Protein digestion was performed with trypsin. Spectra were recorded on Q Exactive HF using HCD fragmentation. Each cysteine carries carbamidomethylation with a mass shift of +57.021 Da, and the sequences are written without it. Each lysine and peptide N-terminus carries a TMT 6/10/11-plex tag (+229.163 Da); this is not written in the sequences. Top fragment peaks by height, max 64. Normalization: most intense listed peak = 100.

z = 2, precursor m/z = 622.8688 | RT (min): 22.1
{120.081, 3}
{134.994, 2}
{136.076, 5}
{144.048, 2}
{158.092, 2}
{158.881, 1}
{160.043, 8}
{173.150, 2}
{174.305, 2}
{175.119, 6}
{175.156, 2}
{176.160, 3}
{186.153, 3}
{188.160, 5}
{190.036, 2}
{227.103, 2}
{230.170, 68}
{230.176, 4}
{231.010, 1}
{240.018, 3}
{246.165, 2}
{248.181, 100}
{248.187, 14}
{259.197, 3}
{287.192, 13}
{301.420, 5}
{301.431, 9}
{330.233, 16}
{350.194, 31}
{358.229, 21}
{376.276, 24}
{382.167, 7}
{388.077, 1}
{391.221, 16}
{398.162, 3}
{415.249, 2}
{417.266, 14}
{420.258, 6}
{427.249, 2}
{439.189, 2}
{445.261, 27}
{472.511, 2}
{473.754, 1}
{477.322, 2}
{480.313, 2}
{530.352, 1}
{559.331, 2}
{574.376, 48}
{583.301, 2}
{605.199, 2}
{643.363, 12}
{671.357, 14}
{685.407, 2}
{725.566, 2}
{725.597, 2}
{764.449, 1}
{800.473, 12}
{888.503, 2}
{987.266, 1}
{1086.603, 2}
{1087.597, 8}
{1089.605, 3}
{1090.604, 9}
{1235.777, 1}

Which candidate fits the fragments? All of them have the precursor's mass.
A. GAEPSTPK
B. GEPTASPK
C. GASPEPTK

Result: C, GASPEPTK.

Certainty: 99%
Fragment ions:
376.28,y1
477.32,y2
574.38,y3
800.47,y5
287.19,b1
358.23,b2
445.26,b3
671.36,b5
685.41,y4-H2O
427.25,b3-H2O
259.20,a1
330.23,a2
417.27,a3
643.36,a5
230.17,tag ion